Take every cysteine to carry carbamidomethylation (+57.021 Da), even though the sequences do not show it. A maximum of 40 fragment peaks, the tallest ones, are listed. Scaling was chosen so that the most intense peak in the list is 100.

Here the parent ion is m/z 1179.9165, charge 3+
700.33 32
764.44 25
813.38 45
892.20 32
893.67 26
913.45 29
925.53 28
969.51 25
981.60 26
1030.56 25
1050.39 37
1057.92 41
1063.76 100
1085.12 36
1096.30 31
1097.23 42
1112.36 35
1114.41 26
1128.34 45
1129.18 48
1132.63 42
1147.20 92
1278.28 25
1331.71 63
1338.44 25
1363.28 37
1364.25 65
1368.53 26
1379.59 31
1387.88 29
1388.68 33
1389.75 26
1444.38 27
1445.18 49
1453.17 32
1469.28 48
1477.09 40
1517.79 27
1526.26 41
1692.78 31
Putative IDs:
  GIDFK(+8)EDGNILGHK(+8)LEYNYNSHNVYIM(ox)ADK(+8), highly likely
PTMs: a heavy SILAC label on K5, a heavy SILAC label on K14, oxidation on M27 and a heavy SILAC label on K30; Calculated monoisotopic mass: 3536.7097 Da; Precursor neutral mass: 3536.728 Da; Order not fixed by the main ion series: G1-D3, F4-D7, G8-E16, Y17-N18, N20-S21, H22-N23, I26-D29
Peaks accounted for: y6 = 764.44, y9 +HNV = 1114.41, y23 2+ = 1363.28, y27 3+ = 1085.12, b7 = 813.38, b16 2+ = 892.20, b18 2+ +YN = 1030.56, b19 2+ +Y = 1112.36, b23 2+ = 1338.44, b24 2+ +V = 1387.88, b24 3+ = 925.53, b25 2+ +Y = 1469.28, b29 2+ = 1692.78

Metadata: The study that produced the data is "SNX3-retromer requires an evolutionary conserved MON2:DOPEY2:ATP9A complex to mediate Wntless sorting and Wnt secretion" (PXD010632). The origin of the sample is Homo sapiens. The study identifies interaction partners of the retromer-associated sorting nexin SNX3 in human cells to understand how SNX3-retromer sorts the Wnt chaperone Wntless. GFP, GFP-SNX3 and GFP-SNX12 expressing RPE-1 cells were SILAC-labelled, immunoisolated with GFP traps, pooled and analysed together in one multiplexed LC-MS/MS dataset. Sample conditions: strain: RPE-1; material: cell lysate; extract: GFP nanotrap immunoprecipitation; silac channels: GFP (light), GFP-SNX3 (medium), GFP-SNX12 (heavy). Enzyme used for proteolysis: trypsin. MS2 spectra: CID, acquired on LTQ Orbitrap Velos. The fragment scans are low resolution (about ±0.5 m/z).